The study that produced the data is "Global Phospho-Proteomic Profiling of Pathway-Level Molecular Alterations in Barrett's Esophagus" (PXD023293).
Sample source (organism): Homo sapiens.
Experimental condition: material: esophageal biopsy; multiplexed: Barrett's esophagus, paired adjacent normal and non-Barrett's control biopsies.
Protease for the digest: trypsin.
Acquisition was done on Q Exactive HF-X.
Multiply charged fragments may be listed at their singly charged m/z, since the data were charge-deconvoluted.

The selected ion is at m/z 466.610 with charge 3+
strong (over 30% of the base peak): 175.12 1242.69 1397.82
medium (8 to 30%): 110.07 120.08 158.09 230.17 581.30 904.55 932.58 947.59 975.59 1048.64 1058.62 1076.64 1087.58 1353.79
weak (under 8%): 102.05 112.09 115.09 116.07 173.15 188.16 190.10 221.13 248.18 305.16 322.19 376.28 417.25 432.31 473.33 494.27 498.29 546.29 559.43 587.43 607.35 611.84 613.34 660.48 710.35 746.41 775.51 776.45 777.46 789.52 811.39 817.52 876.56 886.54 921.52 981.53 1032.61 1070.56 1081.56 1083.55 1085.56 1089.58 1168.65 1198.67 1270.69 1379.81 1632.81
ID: [TMT6plex]-K[TMT6plex]TESATFR (almost certain)
Modifications: a TMT 6/10/11-plex tag on the N-terminus and a TMT 6/10/11-plex tag on K1 | Chemical formula: C56[13C]8H106N14[15N]2O18 | Theoretical neutral mass: 1396.8080 Da | Matched intensity: 57% | Cleavages seen: 7 of 7 | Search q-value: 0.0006 | Protein match: Protein mono-ADP-ribosyltransferase PARP14 (PARP14, Q460N5) | Location: 1423-1430 | Organism: Homo sapiens | Neutral mass: 1396.808 Da | Residues whose order the peaks leave open: none
Peak labels:
| m/z | ion |
|---|---|
| 102.05 | immonium E |
| 112.09 | immonium R-NH3 |
| 120.08 | immonium F |
| 158.09 | y1-NH3 |
| 175.12 | y1 |
| 230.17 | whole tag |
| 305.16 | y2-NH3 |
| 322.19 | y2 |
| 494.27 | y4 |
| 559.43 | a1 |
| 581.30 | y5 |
| 587.43 | b1 |
| 660.48 | a2 |
| 710.35 | y6 |
| 789.52 | a3 |
| 811.39 | y7 |
| 817.52 | b3 |
| 876.56 | a4 |
| 886.54 | b4-H2O |
| 904.55 | b4 |
| 947.59 | a5 |
| 975.59 | b5 |
| 1048.64 | a6 |
| 1058.62 | b6-H2O |
| 1076.64 | b6 |
| 1397.82 | prec |